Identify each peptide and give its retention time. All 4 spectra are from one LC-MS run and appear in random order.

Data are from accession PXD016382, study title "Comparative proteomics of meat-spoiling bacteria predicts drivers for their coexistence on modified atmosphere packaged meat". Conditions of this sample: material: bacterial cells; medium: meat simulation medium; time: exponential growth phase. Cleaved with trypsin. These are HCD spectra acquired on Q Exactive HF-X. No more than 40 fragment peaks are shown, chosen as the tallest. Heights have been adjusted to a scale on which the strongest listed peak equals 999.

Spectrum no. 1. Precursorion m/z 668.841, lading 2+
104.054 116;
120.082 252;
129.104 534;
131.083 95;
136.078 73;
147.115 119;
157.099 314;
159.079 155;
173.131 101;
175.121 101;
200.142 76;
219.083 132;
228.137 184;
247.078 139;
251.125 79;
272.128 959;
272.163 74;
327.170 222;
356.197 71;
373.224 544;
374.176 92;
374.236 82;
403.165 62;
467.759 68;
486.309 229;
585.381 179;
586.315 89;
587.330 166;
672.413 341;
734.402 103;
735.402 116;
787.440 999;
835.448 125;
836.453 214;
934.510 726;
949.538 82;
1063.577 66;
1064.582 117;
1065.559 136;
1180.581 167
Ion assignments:
mz,ion
175.121,y1 +R
373.224,y3 +PT
486.309,y4 +L
585.381,y5 +V
672.413,y6 +S
787.440,y7 +D
934.510,y8 +F
467.759,y8++
1065.559,y9 +M
1180.581,y10 +D
157.099,b2 +GV
272.128,b3 +D
403.165,b4 +M
356.197,y3-NH3
129.104,a2
219.083,internal DM-CO
247.078,internal DM
104.054,Imm-M
120.082,Imm-F
Best hit: GVDMFDSVLPTR
ID confidence: 99%
Close rivals: nothing close
RT (min): 52.4

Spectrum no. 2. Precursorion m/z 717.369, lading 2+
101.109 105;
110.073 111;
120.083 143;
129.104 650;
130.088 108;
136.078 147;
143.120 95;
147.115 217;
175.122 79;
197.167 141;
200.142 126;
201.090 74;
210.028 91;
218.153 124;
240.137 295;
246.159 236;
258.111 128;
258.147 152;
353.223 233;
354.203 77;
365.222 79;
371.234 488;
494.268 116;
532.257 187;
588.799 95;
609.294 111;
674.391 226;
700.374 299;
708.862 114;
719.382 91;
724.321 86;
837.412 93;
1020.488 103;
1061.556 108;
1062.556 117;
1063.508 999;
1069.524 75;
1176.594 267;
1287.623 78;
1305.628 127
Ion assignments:
mz,ion
147.115,y1 +K
218.153,y2 +A
365.222,y3 +F
494.268,y4 +E
609.294,y5 +D
724.321,y6 +D
837.412,y7 +I
1063.508,y9 +PE
532.257,y9++
1176.594,y10 +L
588.799,y10++
1305.628,y11 +E
258.147,b2 +KE
371.234,b3 +L
1069.524,b9
1287.623,b11 +FA
129.104,y1-H2O
130.088,y1-NH3
200.142,y2-H2O
240.137,b2-H2O
353.223,b3-H2O
354.203,b3-NH3
101.109,a1
708.862,precursor-NH3++
120.083,Imm-F
Best hit: KELPEIDDEFAK
ID confidence: 95%
Close rivals: KELPELDDEFAK (5%)
RT (min): 42.8

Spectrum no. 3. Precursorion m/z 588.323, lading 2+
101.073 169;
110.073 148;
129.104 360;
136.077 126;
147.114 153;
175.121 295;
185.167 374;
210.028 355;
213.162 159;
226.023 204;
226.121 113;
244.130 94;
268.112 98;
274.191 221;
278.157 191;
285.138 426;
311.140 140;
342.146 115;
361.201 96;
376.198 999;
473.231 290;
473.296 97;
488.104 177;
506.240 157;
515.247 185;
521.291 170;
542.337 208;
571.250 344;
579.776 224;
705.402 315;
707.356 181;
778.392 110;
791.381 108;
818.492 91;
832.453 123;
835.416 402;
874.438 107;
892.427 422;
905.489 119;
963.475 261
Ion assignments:
mz,ion
175.121,y1 +R
521.291,y4 +FAQ
707.356,y6 +GE
778.392,y7 +A
835.416,y8 +G
963.475,y9 +Q
213.162,b2 +LV
473.231,y9-H2O++
185.167,a2
101.073,Imm-Q
Best hit: LVQGAGEFAQR
ID confidence: 99%
Close rivals: nothing close
RT (min): 35.3

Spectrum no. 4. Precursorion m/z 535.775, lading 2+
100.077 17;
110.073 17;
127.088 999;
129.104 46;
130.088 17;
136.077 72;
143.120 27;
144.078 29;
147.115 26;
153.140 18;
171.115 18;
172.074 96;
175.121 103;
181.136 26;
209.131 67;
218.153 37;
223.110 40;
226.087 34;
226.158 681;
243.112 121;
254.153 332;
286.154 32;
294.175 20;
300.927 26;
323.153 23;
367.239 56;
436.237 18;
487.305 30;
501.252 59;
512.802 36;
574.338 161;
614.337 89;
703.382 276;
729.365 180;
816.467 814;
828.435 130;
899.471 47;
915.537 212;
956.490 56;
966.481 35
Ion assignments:
mz,ion
175.121,y1 +R
501.252,y3 +YY
614.337,y4 +I
729.365,y5 +D
828.435,y6 +V
899.471,y7 +A
956.490,y8 +G
172.074,b2 +NG
243.112,b3 +A
226.087,b3-NH3
144.078,a2
136.077,Imm-Y
Best hit: NGAVDIYYR
ID confidence: 99%
Close rivals: nothing close
RT (min): 39.6